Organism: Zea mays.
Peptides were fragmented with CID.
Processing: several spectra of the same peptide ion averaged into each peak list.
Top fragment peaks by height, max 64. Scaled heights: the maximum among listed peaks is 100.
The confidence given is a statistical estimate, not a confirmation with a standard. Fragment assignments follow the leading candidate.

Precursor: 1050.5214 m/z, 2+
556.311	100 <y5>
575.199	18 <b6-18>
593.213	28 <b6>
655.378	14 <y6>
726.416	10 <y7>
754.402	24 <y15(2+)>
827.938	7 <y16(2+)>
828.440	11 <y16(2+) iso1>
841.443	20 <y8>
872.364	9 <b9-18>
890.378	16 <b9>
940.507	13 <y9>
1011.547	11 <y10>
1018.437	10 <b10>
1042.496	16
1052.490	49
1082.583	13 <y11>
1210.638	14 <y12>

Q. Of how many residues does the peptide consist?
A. Residues: 21.

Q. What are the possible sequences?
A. GDGESFPTVQAAVDAVPLGNR, probability 0.99

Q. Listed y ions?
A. y5, y6, y7, y8, y9, y10, y11, y12, y15 and y16.

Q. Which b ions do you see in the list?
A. b6, b9 and b10.

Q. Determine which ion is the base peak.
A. m/z 556.311 corresponds to y5, i.e. the last 5 residues (PLGNR), charge 1+.

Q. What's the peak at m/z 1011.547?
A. At m/z 1011.547 the ion is y10, which denotes the last 10 residues (AVDAVPLGNR), charge 1+.